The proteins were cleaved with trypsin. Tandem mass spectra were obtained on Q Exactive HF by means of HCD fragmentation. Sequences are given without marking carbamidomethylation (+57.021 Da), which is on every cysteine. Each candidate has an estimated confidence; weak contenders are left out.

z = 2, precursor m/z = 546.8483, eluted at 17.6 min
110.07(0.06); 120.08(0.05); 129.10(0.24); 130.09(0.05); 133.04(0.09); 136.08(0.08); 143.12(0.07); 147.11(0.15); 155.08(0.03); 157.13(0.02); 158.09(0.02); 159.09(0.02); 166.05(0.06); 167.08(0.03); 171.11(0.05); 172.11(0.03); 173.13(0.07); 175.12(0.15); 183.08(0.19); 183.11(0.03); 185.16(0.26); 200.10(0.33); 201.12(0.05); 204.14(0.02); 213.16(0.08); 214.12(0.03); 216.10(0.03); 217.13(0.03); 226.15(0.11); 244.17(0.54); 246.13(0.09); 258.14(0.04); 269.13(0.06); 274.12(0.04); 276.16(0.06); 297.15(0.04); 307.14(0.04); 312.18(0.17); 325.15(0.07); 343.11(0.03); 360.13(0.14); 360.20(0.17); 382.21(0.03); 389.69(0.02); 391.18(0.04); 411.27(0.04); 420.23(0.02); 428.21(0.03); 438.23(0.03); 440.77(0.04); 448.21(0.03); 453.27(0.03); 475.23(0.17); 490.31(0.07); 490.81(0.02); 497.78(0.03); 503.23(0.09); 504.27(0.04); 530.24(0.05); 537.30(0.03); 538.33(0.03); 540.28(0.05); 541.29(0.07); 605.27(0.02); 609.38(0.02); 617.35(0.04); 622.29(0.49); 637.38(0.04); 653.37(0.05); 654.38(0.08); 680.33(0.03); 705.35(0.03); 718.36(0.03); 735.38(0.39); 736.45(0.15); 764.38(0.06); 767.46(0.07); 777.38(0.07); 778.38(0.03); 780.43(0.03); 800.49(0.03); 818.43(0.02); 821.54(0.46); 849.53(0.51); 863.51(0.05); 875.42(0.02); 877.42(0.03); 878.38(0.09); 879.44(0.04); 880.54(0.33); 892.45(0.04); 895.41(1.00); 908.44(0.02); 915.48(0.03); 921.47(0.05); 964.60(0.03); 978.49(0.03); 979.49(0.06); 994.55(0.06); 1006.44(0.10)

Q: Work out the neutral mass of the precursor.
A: That works out to 1091.682 Da: (m/z − 1.00728) × 2.

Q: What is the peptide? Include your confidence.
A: LVGVRPNIPK
Probability correct: 99%

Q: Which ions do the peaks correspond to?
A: 244.17 [y2], 849.53 [b8], 821.54 [a8], 880.54 [y8], 185.16 [a2], 129.10 [y1-18], 736.45 [b7], 147.11 [y1], 226.15 [y2-18], 213.16 [b2], 490.31 [y9^2], 863.51 [y8-17], 130.09 [y1-17], 440.77 [y8^2], 538.33 [precursor-17^2]
Looks chimeric with: AQCLFDANR (2+), giving 175.12 [y1], 200.10 [b2], 360.13 [b3], 360.20 [y3], 475.23 [y4], 622.29 [y5], 735.38 [y6], 895.41 [y7]